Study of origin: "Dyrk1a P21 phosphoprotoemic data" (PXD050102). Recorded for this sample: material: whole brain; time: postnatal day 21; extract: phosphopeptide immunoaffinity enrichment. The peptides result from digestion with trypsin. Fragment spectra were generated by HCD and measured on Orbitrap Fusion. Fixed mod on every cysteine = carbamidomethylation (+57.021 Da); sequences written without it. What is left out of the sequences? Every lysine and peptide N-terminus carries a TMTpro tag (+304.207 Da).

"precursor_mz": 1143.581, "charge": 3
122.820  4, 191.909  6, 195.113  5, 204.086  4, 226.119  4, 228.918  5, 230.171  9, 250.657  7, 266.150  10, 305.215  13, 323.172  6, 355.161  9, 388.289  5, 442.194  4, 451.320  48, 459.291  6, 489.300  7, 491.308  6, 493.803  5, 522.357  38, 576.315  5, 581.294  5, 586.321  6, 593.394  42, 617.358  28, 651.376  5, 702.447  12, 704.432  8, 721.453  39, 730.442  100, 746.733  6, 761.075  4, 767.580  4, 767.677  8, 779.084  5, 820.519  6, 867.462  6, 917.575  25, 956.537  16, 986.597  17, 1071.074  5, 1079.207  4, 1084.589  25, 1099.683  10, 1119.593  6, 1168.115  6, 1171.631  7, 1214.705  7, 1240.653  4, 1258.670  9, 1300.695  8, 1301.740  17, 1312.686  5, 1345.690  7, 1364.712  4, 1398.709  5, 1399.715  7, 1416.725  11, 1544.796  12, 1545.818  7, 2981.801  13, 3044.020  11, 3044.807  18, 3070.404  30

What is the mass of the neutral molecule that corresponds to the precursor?
The m/z less the proton mass (1.00728), all multiplied by 3, is 3427.721 Da.

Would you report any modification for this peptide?
Yes. Present: phosphorylation on S21.

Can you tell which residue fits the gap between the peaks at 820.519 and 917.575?
The gap comes to 97.056. The residue that fits is proline (P), residue mass 97.053.

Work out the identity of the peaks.
451.320 y1
522.357 y2
593.394 y3
721.453 y4
820.519 y5
917.575 y6
459.291 y6^2+
1312.686 y9
1399.715 y10
489.300 b2
617.358 b3
730.442 b4
956.537 b6
1084.589 b7
1171.631 b8
1258.670 b9
1345.690 b10
1416.725 b11
1544.796 b12
704.432 y4-17
986.597 y7-98
493.803 y7-98^2+
1099.683 y8-98
1214.705 y9-98
1301.740 y10-98
651.376 y10-98^2+
1240.653 b9-18
1398.709 b11-18
702.447 a4
355.161 int. PEQ
442.194 int. PEQS
305.215 whole tag

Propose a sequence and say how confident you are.
PSQLPEQSSSAQQNGSVSDIS(+79.97)PVQAAK
Confidence in the match: confident
Other contenders: n/a

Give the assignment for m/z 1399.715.
It is y10 at m/z 1399.715: the last 10 residues (SDISPVQAAK), charge 1+.

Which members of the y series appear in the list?
y1, y2, y3, y4, y5, y6, y9 and y10.

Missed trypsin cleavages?
The peptide contains none.

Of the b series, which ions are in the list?
b2, b3, b4, b6, b7, b8, b9, b10, b11 and b12.